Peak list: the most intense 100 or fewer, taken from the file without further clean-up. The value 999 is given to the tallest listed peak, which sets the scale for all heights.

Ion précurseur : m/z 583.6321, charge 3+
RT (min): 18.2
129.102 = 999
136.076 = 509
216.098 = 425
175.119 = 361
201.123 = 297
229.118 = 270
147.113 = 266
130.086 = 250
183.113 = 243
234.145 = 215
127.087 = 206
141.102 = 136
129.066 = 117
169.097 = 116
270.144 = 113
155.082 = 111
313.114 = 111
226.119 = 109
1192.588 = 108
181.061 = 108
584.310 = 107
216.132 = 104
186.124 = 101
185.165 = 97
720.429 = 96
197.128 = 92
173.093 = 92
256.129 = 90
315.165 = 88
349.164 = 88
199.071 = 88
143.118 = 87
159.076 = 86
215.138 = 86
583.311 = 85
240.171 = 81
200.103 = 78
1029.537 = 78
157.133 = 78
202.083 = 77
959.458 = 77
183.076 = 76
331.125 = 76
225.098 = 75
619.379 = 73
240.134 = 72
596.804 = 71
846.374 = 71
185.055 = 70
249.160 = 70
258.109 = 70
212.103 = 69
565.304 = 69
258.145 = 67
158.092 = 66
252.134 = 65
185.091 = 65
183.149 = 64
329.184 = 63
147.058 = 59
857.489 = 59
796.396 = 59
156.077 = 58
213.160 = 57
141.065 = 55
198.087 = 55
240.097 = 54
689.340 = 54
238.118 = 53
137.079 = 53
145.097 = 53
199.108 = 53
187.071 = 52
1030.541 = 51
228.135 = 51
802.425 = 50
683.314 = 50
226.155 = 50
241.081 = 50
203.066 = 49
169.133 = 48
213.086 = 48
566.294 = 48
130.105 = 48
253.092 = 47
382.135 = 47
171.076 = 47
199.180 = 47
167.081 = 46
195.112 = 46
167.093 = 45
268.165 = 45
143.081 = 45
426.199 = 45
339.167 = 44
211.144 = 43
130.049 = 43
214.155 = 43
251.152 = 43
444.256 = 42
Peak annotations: 147.113 y1 | 234.145 y2 | 619.379 y5 | 720.429 y6 | 857.489 y7 | 1029.537 y9 | 1192.588 y10 | 596.804 y10 2+ | 229.118 b2 | 129.102 y1-H2O | 130.086 y1-NH3 | 216.132 y2-H2O | 426.199 b4-H2O | 201.123 a2 | 313.114 internal-DSQ-H2O | 329.184 internal-SQI | 331.125 internal-DSQ | 136.076 Y immonium | 130.105 y1-H2O 13C | 137.079 Y immonium 13C | 1030.541 y9 13C
Putative IDs: {"LDSQIYGDHTSK(cam)ISK": "70%", "another sequence or form": "30%"}
Neutral mass: 1747.874 Da

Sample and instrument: Digestion of the proteins employed trypsin. The fragmentation method was HCD.